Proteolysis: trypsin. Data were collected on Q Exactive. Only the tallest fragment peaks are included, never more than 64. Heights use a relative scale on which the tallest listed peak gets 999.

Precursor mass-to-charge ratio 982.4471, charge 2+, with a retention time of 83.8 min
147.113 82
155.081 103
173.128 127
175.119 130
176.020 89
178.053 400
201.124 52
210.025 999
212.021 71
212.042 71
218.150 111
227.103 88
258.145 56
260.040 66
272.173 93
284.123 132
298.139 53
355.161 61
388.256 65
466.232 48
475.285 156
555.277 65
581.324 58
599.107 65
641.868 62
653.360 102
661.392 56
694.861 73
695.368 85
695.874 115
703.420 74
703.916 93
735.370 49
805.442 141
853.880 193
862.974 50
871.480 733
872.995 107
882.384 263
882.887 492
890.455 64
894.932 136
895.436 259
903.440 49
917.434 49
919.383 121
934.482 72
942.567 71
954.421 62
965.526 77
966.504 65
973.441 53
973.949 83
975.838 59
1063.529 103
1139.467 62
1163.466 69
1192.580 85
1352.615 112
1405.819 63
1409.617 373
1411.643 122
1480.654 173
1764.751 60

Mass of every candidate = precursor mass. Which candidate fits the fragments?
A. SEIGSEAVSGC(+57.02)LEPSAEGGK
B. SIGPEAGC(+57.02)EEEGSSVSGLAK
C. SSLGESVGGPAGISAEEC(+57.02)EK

B (SIGPEAGC(+57.02)EEEGSSVSGLAK). Number of matched b and y ions: 2 for A, 17 for B and 1 for C.

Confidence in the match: 99%
Assigned peaks:
- 147.113: y1
- 173.128: a2
- 201.124: b2
- 218.150: y2
- 258.145: b3
- 284.123: internal GPE
- 298.139: internal PEA
- 355.161: internal GPEA
- 388.256: y4
- 466.232: b5-H2O
- 475.285: y5
- 555.277: b6
- 661.392: y7
- 805.442: y9
- 853.880: y17^2
- 882.384: y18^2
- 882.887: y18^2+i
- 934.482: y10
- 973.441: precursor-H2O^2
- 973.949: precursor-NH3^2
- 1063.529: y11
- 1192.580: y12
- 1352.615: y13
- 1409.617: y14
- 1480.654: y15